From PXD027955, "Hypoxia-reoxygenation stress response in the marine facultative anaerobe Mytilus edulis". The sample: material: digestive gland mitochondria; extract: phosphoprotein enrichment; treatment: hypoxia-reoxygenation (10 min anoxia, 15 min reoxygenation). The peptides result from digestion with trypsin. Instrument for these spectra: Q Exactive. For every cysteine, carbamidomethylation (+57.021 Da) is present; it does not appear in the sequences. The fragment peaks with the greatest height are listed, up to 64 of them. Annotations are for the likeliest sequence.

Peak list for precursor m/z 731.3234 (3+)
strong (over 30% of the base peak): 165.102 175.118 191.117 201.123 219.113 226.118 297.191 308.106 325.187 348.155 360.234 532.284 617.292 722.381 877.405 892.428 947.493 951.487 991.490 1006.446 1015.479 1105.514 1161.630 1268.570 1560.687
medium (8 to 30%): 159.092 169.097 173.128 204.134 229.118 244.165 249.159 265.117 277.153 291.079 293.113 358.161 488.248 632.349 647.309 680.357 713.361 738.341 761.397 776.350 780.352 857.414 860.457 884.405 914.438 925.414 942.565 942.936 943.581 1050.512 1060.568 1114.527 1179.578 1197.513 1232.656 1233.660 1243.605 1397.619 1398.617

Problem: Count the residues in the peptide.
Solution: 19 residues in total.

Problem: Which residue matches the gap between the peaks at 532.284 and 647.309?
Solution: The residue matching the gap of 115.025 is aspartate (D), residue mass 115.027.

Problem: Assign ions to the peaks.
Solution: 175.118 -> y1; 226.118 -> internal PAG; 308.106 -> b2; 325.187 -> internal PAGV; 360.234 -> y3; 488.248 -> internal PAGVY; 532.284 -> y5; 617.292 -> internal PAGVYE; 647.309 -> y6; 776.350 -> y7; 877.405 -> y8; 942.936 -> y17 2+; 1006.446 -> y9; 1105.514 -> y10; 1268.570 -> y11; 1397.619 -> y12; 1398.617 -> b12-H2O; 1560.687 -> y13

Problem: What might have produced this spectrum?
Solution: FCPAGVYEYVETEDGN(deam)GKR
Estimated confidence: confident

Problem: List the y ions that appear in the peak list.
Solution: y1, y3, y5, y6, y7, y8, y9, y10, y11, y12, y13 and y17.